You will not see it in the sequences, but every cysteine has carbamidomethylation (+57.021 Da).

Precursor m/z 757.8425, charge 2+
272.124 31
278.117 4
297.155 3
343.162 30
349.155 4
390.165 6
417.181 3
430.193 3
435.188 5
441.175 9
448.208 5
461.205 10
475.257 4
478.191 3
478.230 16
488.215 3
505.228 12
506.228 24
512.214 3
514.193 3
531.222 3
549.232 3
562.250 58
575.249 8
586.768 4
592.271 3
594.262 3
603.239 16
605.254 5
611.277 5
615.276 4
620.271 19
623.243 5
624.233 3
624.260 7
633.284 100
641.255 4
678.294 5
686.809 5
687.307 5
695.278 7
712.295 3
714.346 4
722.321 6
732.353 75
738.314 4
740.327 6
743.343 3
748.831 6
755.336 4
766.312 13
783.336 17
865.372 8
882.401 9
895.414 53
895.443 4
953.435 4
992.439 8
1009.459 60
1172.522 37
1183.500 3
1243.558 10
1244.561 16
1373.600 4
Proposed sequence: AAEAYNYVAGGEDGK (prob. 0.99)
Calculated monoisotopic mass: 1513.6685 Da | Mass error: +1.3 ppm | Matched intensity: 83% | Backbone bonds with an ion: 11 of 14 | Precursor neutral mass: 1513.670 Da | Residues the ladder does not order: E12-K15
Labelled peaks:
272.124 31 b3
278.117 4 ?
297.155 3 ?
343.162 30 b4
349.155 4 ?
390.165 6 ?
417.181 3 ?
430.193 3 y4-H2O
435.188 5 int(AEAY)
441.175 9 int(YNY)
448.208 5 y4
461.205 10 ?
475.257 4 ?
478.191 3 int(EAYN)
478.230 16 a5
488.215 3 b5-H2O
505.228 12 y5
506.228 24 b5
512.214 3 int(AYNY)
514.193 3 ?
531.222 3 ?
549.232 3 ?
562.250 58 y6
575.249 8 ?
586.768 4 y11^2
592.271 3 a6
594.262 3 ?
603.239 16 b6-NH3
605.254 5 ?
611.277 5 ?
615.276 4 y7-H2O
620.271 19 b6
623.243 5 ?
624.233 3 ?
624.260 7 ?
633.284 100 y7
641.255 4 ?
678.294 5 y13-NH3^2
686.809 5 y13^2
687.307 5 y13^2 isotope
695.278 7 ?
712.295 3 ?
714.346 4 y8-H2O
722.321 6 y14^2
732.353 75 y8
738.314 4 ?
740.327 6 ?
743.343 3 ?
748.831 6 prec-H2O^2
755.336 4 a7
766.312 13 b7-NH3
783.336 17 b7
865.372 8 b8-NH3
882.401 9 b8
895.414 53 y9
895.443 4 ?
953.435 4 b9
992.439 8 b10-H2O
1009.459 60 y10
1172.522 37 y11
1183.500 3 ?
1243.558 10 y12
1244.561 16 ?
1373.600 4 ?

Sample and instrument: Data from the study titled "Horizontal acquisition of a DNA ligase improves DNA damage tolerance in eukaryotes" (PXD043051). The sample was prepared from Adineta vaga. Recorded for this sample: material: whole animal soluble protein extract. The digesting enzyme was trypsin. Data acquired on timsTOF Pro.